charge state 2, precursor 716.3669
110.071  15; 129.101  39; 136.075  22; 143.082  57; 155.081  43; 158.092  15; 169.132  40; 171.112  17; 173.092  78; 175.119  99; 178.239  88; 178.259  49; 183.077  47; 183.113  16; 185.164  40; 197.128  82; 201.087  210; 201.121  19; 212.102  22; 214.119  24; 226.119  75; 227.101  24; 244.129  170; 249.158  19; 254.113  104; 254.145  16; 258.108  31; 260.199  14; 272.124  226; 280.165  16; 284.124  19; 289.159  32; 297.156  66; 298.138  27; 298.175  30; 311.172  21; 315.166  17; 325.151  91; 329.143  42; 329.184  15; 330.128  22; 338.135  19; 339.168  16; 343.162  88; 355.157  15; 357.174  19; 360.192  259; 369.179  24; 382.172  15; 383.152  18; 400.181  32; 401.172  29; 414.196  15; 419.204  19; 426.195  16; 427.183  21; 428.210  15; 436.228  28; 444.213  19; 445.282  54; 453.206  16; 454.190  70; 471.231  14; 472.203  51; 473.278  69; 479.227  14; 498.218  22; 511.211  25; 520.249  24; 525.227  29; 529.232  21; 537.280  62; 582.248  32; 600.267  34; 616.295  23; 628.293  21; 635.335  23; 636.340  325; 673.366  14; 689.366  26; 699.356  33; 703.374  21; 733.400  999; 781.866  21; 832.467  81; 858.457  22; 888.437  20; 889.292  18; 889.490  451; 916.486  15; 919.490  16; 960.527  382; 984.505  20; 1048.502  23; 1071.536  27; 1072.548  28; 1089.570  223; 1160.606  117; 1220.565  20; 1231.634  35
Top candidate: EAAAEAGVPVTFNR
Reliability: almost certain
Not ruled out: n/a
Modified residues: none
Formula: C62H98N18O21
Calculated mass: 1430.7154 Da
Intensity explained: 67%
Backbone bonds with an ion: 11 of 13
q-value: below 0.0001
Measured neutral mass: 1430.719 Da
Peak identities:
175.12	y1 +R
289.16	y2 +N
436.23	y3 +F
537.28	y4 +T
733.40	y6 +PV
832.47	y7 +V
889.49	y8 +G
960.53	y9 +A
1089.57	y10 +E
1160.61	y11 +A
1231.63	y12 +A
201.09	b2 +EA
272.12	b3 +A
343.16	b4 +A
472.20	b5 +E
600.27	b7 +AG
158.09	y1-NH3
419.20	y3-NH3
520.25	y4-NH3
1072.55	y10-NH3
183.08	b2-H2O
254.11	b3-H2O
325.15	b4-H2O
454.19	b5-H2O
525.23	b6-H2O
582.25	b7-H2O
173.09	a2
244.13	a3
315.17	a4
444.21	a5
143.08	internal AA
169.13	internal VP-CO
197.13	internal VP
214.12	internal AAA
258.11	internal EAG
280.17	internal PVT-H2O
298.18	internal PVT
329.14	internal AEAG
357.17	internal EAGV

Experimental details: The origin of the sample is Moorella thermoacetica ATCC 39073. Sample details: strain: ATCC 39073. Cleaved with trypsin. Peptides were fragmented with HCD and the spectra were recorded on Orbitrap Fusion Lumos.